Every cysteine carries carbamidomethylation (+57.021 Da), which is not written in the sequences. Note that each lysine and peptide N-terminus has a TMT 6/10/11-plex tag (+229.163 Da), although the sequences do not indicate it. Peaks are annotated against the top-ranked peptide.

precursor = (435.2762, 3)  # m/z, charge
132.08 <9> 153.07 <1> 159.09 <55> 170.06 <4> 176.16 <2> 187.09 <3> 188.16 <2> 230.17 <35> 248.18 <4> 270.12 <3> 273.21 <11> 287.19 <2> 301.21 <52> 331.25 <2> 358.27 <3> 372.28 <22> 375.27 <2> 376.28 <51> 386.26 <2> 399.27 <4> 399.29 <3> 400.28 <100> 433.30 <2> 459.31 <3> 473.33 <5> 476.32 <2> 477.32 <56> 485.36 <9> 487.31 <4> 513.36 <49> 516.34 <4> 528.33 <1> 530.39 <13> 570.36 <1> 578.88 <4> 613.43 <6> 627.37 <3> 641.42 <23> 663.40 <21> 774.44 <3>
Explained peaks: 376.28 is y1; 477.32 is y2; 663.40 is y3; 301.21 is b1; 400.28 is b2; 513.36 is b3; 641.42 is b4; 358.27 is y1-H2O; 459.31 is y2-H2O; 774.44 is y4-NH3; 273.21 is a1; 372.28 is a2; 485.36 is a3; 613.43 is a4; 159.09 is Imm-W; 230.17 is intact tag
Leading candidate: AVLQWTK, almost certain, 98%
Modified residues: only the fixed ones | Molecular formula: C56[13C]8H104N12[15N]2O14 | Calculated monoisotopic mass: 1302.8066 Da | Precursor mass error: +0.2 ppm | Matched intensity: 85% | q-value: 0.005

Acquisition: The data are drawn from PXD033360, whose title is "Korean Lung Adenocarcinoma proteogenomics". The specimen is from Homo sapiens. Recorded for this sample: material: lung tissue; clinical group: never-smoker lung adenocarcinoma without EGFR or ALK alteration; extract: tryptic peptides, high-pH reversed-phase fraction, global proteome; fraction: 3. Digestion was done with trypsin. MS/MS on Q Exactive, fragmentation by HCD.